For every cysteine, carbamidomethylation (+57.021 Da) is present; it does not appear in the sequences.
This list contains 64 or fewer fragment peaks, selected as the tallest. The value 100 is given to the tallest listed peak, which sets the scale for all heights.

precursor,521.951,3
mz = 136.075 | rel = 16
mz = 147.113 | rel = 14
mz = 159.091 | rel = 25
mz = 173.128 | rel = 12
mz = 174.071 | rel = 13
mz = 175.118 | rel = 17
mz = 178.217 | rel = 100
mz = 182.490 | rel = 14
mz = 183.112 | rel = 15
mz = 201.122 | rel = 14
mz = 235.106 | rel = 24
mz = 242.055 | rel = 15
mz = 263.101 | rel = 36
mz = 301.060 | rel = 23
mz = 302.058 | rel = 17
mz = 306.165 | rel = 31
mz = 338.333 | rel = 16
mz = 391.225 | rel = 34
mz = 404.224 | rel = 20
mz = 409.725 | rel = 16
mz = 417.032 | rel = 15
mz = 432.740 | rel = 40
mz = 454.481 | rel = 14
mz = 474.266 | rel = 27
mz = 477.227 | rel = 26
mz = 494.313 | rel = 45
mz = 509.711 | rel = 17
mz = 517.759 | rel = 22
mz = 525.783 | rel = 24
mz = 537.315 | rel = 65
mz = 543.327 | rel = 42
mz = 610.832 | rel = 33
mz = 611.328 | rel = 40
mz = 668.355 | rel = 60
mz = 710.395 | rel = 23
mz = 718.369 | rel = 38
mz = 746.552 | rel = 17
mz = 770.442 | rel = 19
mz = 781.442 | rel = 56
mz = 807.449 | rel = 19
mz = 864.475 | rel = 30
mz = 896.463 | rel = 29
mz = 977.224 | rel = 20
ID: TK(gg)GLWGPVHELGR, 0.99
Intensity explained: 27% | Bonds covered: 8 of 12 | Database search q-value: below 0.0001 | From protein: TRPM8 channel-associated factor 1 (TCAF1, Q9Y4C2) | Position in protein: 749-761 | Organism: Homo sapiens | Neutral mass: 1562.831 Da | Residues whose order the peaks leave open: T1-K2, G3-L4, E10-G12
Fragment annotation:
mz = 136.075 | rel = 16 | assignment = n/a
mz = 147.113 | rel = 14 | assignment = n/a
mz = 159.091 | rel = 25 | assignment = immonium W
mz = 173.128 | rel = 12 | assignment = n/a
mz = 174.071 | rel = 13 | assignment = n/a
mz = 175.118 | rel = 17 | assignment = y1
mz = 178.217 | rel = 100 | assignment = n/a
mz = 182.490 | rel = 14 | assignment = n/a
mz = 183.112 | rel = 15 | assignment = n/a
mz = 201.122 | rel = 14 | assignment = n/a
mz = 235.106 | rel = 24 | assignment = n/a
mz = 242.055 | rel = 15 | assignment = n/a
mz = 263.101 | rel = 36 | assignment = n/a
mz = 301.060 | rel = 23 | assignment = n/a
mz = 302.058 | rel = 17 | assignment = n/a
mz = 306.165 | rel = 31 | assignment = y5²⁺
mz = 338.333 | rel = 16 | assignment = n/a
mz = 391.225 | rel = 34 | assignment = n/a
mz = 404.224 | rel = 20 | assignment = y7²⁺
mz = 409.725 | rel = 16 | assignment = n/a
mz = 417.032 | rel = 15 | assignment = n/a
mz = 432.740 | rel = 40 | assignment = y8²⁺
mz = 454.481 | rel = 14 | assignment = n/a
mz = 474.266 | rel = 27 | assignment = y4
mz = 477.227 | rel = 26 | assignment = n/a
mz = 494.313 | rel = 45 | assignment = n/a
mz = 509.711 | rel = 17 | assignment = n/a
mz = 517.759 | rel = 22 | assignment = n/a
mz = 525.783 | rel = 24 | assignment = y9²⁺
mz = 537.315 | rel = 65 | assignment = n/a
mz = 543.327 | rel = 42 | assignment = n/a
mz = 610.832 | rel = 33 | assignment = y11²⁺
mz = 611.328 | rel = 40 | assignment = y5
mz = 668.355 | rel = 60 | assignment = n/a
mz = 710.395 | rel = 23 | assignment = y6
mz = 718.369 | rel = 38 | assignment = n/a
mz = 746.552 | rel = 17 | assignment = n/a
mz = 770.442 | rel = 19 | assignment = n/a
mz = 781.442 | rel = 56 | assignment = n/a
mz = 807.449 | rel = 19 | assignment = y7
mz = 864.475 | rel = 30 | assignment = y8
mz = 896.463 | rel = 29 | assignment = n/a
mz = 977.224 | rel = 20 | assignment = n/a

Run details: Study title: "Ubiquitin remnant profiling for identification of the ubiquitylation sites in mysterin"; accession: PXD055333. Origin (species): Homo sapiens. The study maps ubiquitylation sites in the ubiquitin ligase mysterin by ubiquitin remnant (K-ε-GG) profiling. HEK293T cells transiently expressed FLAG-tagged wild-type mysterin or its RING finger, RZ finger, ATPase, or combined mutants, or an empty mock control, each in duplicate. The sample: strain: HEK293T; material: cells; genotype: mysterin RZ finger mutant (H4509A) overexpression; extract: K-ε-GG ubiquitin remnant peptide enrichment. Enzyme used for proteolysis: trypsin. Spectra were recorded on Orbitrap Fusion Lumos using HCD fragmentation.